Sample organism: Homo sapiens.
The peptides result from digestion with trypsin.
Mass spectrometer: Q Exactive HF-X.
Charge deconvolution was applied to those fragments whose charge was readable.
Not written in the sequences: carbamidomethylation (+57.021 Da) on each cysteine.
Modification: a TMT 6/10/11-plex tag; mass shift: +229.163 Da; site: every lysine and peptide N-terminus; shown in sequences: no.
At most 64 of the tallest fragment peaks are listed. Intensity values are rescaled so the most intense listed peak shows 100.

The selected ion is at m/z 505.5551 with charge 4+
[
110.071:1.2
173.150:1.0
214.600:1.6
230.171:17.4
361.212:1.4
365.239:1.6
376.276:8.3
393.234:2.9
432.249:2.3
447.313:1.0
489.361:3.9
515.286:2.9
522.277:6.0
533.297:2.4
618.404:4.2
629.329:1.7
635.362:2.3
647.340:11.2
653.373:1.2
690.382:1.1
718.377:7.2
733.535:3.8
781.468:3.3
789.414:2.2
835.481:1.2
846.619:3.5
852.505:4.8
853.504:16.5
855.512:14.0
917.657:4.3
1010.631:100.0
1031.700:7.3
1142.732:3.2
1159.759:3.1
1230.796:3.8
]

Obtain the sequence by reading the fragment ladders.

A neutral mass of 2018.191 Da follows from the precursor at m/z 505.5551 with charge 4+.

y-ion series, C-terminus onward, starting at 19.018 (water plus a proton):
y1 376.276: +357.258 = K(+229.16)
y2 733.535: +357.259 = K(+229.16)
y3 846.619: +113.084 = L/I
y4 917.657: +71.038 = A
y5 1031.700: +114.043 = N
y6 1159.759: +128.059 = Q
y7 1230.796: +71.037 = A
How far from the last y ion to MH+? 788.40 = a stretch of undetermined residues

Take a proton (1.007) as the start and read the b series from the N-terminus:
b1 361.212: +360.205 = M with the terminal +229.16
b2 432.249: +71.037 = A
b3 533.297: +101.048 = T
b4 647.340: +114.043 = N
b5 718.377: +71.037 = A
b6 789.414: +71.037 = A

The sequence assigned to this spectrum is MATNAAAQNAIKK, and its computed mass is 2018.192 Da. The steps do not tell L from I, so the letters chosen there are not shown by the ladders.

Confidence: near certain
Peak labels: 230.171 [whole tag] | 361.212 [b1] | 376.276 [y1] | 432.249 [b2] | 515.286 [b3-H2O] | 533.297 [b3] | 629.329 [b4-H2O] | 647.340 [b4] | 690.382 [a5] | 718.377 [b5] | 733.535 [y2] | 789.414 [b6] | 846.619 [y3] | 917.657 [y4] | 1031.700 [y5] | 1142.732 [y6-NH3] | 1159.759 [y6] | 1230.796 [y7]